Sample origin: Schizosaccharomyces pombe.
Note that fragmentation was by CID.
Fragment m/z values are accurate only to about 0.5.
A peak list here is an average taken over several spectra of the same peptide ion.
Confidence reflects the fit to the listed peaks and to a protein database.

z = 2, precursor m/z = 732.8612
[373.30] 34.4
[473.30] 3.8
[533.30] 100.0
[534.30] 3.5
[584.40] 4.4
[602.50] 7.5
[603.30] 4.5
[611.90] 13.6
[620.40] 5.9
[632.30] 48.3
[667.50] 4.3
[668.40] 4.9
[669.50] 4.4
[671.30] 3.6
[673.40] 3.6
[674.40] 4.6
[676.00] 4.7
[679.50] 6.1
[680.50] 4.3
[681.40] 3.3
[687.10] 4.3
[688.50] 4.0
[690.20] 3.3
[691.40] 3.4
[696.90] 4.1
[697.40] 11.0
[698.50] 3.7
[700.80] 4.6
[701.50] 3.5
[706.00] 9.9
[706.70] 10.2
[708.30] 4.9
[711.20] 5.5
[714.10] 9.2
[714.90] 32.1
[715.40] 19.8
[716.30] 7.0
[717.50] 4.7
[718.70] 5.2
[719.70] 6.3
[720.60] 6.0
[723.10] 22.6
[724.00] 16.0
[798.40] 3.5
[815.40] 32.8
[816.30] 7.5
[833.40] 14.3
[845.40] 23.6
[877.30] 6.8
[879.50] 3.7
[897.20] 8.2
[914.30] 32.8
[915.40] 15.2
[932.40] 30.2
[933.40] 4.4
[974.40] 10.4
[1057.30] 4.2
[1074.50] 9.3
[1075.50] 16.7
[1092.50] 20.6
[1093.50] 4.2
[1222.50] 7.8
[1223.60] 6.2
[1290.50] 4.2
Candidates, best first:
  EIFTENVVC[Carbamidomethyl]PTR | 99%
Modifications: carbamidomethylation on C9
Formula: C63H101N17O21S
Calculated mass: 1463.7079 Da
Matched intensity: 54%
Source protein: Uncharacterized protein P11E10.01 (SPAP11E10.01, Q9HDZ0)
Residues whose order the peaks leave open: N6-V7, P10-T11
What each peak is:
m/z 373.30: y3
m/z 473.30: b4-H2O
m/z 533.30: y4
m/z 534.30: y4 iso1
m/z 611.90: y10++
m/z 620.40: b5
m/z 632.30: y5
m/z 668.40: y11++
m/z 815.40: b7-H2O
m/z 833.40: b7
m/z 845.40: y7
m/z 932.40: b8
m/z 933.40: b8 iso1
m/z 974.40: y8
m/z 1074.50: b9-H2O
m/z 1075.50: y9
m/z 1092.50: b9
m/z 1093.50: b9 iso1
m/z 1222.50: y10
m/z 1223.60: y10 iso1
m/z 1290.50: b11